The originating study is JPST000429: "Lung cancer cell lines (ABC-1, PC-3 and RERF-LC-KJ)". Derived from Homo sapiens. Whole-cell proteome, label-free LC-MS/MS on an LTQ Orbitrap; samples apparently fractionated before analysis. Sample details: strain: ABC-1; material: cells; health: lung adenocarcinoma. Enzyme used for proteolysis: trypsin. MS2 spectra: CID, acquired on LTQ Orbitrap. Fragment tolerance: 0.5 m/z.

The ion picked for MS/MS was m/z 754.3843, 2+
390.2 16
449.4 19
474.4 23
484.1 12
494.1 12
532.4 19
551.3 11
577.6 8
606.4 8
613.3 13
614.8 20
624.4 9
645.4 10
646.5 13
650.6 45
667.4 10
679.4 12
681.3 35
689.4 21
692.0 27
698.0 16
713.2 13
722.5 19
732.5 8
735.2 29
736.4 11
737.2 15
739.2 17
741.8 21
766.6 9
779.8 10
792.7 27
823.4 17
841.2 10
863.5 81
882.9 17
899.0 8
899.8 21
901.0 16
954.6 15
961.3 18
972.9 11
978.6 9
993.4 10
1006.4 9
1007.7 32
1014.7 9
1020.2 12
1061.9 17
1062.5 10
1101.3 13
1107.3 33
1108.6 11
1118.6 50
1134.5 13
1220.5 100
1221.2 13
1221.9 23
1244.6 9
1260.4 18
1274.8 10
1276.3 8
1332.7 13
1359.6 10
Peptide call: IC[+71.0371]LEDNVLM[+15.9949]SGVK - 0.90
Source protein: Protein FAM3C (FAM3C, Q92520) | Observed mass: 1506.754 Da
Peak identities: [(390.2, "y_4"), (650.6, "y_6"), (863.5, "y_8"), (978.6, "y_9"), (1107.3, "y_10"), (1220.5, "y_11"), (698.0, "y_12(2+)"), (645.4, "b_5"), (1118.6, "b_9"), (732.5, "y_7-17"), (954.6, "b_8-17"), (1244.6, "b_11-18")]